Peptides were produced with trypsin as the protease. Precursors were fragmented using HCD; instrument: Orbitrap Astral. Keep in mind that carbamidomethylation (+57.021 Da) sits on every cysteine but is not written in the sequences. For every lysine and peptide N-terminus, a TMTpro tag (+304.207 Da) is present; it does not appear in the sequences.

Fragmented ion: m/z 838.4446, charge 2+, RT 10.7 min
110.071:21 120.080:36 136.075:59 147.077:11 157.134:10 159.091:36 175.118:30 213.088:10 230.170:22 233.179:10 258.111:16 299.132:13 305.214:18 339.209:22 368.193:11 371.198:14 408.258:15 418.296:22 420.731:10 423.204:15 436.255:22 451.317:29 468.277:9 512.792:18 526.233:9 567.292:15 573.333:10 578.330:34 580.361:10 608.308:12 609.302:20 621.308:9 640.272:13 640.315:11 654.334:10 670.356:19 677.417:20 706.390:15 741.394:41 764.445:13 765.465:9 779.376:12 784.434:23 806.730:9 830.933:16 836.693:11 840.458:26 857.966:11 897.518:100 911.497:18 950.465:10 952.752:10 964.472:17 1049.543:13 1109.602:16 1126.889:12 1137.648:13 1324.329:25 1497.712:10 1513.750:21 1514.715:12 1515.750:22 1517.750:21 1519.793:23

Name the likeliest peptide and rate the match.
MMPDLPNVGLER, 0.99

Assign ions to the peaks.
* 897.518 = y8
* 175.118 = y1
* 784.434 = y7
* 436.255 = b1
* 670.356 = y6-NH3
* 305.214 = whole tag
* 1109.602 = y10
* 567.292 = b2
* 408.258 = a1
* 779.376 = b4
* 368.193 = internal PNVG
* 573.333 = y5

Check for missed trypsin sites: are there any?
No site was missed.

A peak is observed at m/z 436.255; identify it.
m/z 436.255 is labelled b1, which refers to the first residue (M), charge 1+.

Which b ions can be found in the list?
b1, b2 and b4.

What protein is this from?
Elongator complex protein 3 (ELP3, Q9H9T3), residues 285 to 296.